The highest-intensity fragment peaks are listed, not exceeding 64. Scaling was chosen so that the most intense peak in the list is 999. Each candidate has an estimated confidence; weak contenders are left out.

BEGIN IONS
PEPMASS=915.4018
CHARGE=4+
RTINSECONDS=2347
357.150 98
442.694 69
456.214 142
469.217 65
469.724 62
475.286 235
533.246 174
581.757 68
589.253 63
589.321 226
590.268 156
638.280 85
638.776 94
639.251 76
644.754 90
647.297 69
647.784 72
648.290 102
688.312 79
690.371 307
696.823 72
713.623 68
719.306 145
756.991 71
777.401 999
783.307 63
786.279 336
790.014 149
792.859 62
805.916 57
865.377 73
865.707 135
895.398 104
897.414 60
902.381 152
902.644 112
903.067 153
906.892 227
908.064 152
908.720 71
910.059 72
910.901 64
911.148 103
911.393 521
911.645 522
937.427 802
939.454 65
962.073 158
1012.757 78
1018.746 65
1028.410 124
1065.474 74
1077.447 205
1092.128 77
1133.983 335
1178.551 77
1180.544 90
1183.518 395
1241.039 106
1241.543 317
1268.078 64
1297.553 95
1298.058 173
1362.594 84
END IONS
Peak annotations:
475.286,y4
589.321,y5
690.371,y6
777.401,y7
937.427,y8
469.217,y8++
1065.474,y9
533.246,y9++
590.268,y10++
647.297,y11++
696.823,y12++
639.251,b6
786.279,b7
644.754,b11++
1077.447,b19++
1133.983,b20++
1183.518,b21++
1297.553,b23++
865.377,b23+++
908.064,b24+++
581.757,y10-NH3++
638.280,y11-H2O++
638.776,y11-NH3++
688.312,y12-NH3++
910.901,parent-H2O++++
911.148,parent-NH3++++
357.150,internal-NNQ
456.214,internal-VNNQ
865.707,b23+++ M+1
1298.058,b23++ M+1
Assignment: C(+39.99)IHSSAM(+15.99)PQNYQDSLGHEVIVNNQC(+57.02)STNSLQK
Confidence in the match: less likely

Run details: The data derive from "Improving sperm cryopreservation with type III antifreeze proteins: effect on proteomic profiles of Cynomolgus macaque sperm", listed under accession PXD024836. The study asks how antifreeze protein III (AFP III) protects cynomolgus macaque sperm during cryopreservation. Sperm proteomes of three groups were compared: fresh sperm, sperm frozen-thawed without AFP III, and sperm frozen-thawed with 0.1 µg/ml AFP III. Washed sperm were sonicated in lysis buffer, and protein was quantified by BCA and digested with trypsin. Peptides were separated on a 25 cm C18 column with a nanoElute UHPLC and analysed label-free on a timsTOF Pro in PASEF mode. Proteins were subjected to digestion with trypsin. Mass spectrometer used: timsTOF Pro.